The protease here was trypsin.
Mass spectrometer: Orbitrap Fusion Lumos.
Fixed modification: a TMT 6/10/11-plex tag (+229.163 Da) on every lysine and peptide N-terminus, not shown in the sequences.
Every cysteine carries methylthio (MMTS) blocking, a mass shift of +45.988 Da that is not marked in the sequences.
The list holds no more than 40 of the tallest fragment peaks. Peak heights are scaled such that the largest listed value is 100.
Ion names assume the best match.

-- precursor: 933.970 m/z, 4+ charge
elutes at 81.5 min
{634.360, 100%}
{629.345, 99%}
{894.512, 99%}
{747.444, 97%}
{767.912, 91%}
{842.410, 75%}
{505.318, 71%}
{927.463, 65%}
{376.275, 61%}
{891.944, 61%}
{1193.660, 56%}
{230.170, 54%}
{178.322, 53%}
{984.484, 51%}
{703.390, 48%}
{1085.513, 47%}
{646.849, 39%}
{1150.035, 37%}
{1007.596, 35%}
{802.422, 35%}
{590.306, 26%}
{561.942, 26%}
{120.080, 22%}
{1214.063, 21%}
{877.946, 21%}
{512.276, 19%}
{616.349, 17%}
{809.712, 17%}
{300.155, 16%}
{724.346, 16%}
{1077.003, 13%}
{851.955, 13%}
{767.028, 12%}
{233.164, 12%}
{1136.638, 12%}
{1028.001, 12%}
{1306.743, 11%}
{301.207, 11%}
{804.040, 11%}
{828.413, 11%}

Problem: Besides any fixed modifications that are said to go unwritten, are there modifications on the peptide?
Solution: None.

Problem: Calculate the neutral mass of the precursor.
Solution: 3731.851 Da, calculated as (m/z − 1.00728) × 4.

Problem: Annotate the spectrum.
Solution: 634.360: y3, 629.345: b5, 894.512: y5, 747.444: y4, 767.912: b12 2+, 842.410: b13 2+, 505.318: y2, 927.463: b15 2+, 376.275: y1, 891.944: b14 2+, 1193.660: y8, 230.170: intact tag, 984.484: b16 2+, 703.390: b11 2+, 1085.513: b18 2+, 646.849: b10 2+, 1150.035: b19 2+, 1007.596: y6, 590.306: b9 2+, 561.942: b13 3+, 120.080: Imm-F, 1214.063: b20 2+, 512.276: b12 3+, 616.349: y3-H2O, 809.712: b20 3+, 300.155: int(LGE), 1077.003: b18-NH3 2+, 767.028: b19 3+, 1136.638: y7, 1028.001: b17 2+, 1306.743: y9, 301.207: b1

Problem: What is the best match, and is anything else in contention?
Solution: AAAADHRQELIECVANSDEQLGELFLEEK
Match confidence: 99%

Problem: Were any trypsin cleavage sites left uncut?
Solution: The missed-cleavage count is 1, with no cut after R7.

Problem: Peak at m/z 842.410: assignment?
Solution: The m/z 842.410 peak is b13 2+, meaning the first 13 residues (AAAADHRQELIEC), charge 2+.